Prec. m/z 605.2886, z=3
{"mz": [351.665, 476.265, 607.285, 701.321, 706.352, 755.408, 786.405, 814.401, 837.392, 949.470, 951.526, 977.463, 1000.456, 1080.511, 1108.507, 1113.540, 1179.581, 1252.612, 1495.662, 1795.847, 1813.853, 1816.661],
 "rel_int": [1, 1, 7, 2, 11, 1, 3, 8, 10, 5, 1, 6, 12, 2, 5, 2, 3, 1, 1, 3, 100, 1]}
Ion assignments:
  607.285 y5
  706.352 y6 +V
  837.392 y7 +M
  1000.456 y8 +Y
  1113.540 y9 +L
  701.321 b5
  814.401 b6 +L
  977.463 b7 +Y
  1108.507 b8 +M
  1495.662 b11 +VC(+57.02)Q
  786.405 a6
  949.470 a7
  1080.511 a8
  1813.853 prec
Potential peptides:
#1 HKQC(+57.02)FLYMVC(+57.02)QTAK, probability 0.90
PTMs: carbamidomethylation on C4 and carbamidomethylation on C10
Matched intensity: 93%
Cleavages seen: 6 of 13
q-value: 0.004
Source protein: Glycine N-acyltransferase-like protein Keg1 (Keg1, Q9DCY0)
Protein positions: 127-140
Species: Mus musculus
Precursor neutral mass: 1812.844 Da
Stretches of unproven order: H1-F5, C10-Q11, T12-K14

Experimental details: The analysed material came from Mus musculus. Recorded for this sample: material: kidney. Protease used: trypsin. Data acquired on timsTOF Pro. Multiply charged fragments may be listed at their singly charged m/z, since the data were charge-deconvoluted.